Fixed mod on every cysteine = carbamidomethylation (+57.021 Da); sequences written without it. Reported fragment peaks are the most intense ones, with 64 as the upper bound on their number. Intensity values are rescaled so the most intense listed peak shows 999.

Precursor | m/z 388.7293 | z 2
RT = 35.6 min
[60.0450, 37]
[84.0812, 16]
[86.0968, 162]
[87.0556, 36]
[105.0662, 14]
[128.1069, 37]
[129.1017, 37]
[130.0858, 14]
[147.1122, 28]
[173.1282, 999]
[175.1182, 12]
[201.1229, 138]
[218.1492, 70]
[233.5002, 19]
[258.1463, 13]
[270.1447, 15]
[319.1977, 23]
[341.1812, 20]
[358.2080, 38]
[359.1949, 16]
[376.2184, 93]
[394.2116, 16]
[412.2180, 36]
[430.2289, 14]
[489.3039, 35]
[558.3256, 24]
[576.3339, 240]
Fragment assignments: 147.11 [y1], 218.15 [y2], 319.20 [y3], 376.22 [y4], 489.30 [y5], 576.33 [y6], 201.12 [b2], 129.10 [y1-H2O], 130.09 [y1-NH3], 358.21 [y4-H2O], 359.19 [y4-NH3], 558.33 [y6-H2O], 270.14 [b3-H2O], 60.05 [a1], 173.13 [a2], 258.15 [SLG internal], 84.08 [imm K-NH3], 86.10 [imm L/I]
Peptide: SISLGTAK 0.99
Elemental formula: C33H61N9O12; Precursor error: +0.1 ppm; Matched intensity: 91%; Protein match: Fructose-bisphosphate aldolase (BATR1942_16520, A0ABN3ZGP5); Residues: 222-229; Precursor neutral mass: 775.444 Da

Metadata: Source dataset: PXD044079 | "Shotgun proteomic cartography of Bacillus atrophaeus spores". The sample material stems from Bacillus atrophaeus ATCC 9372. The digest was prepared with trypsin. Measurements were performed with Q Exactive HF as the instrument.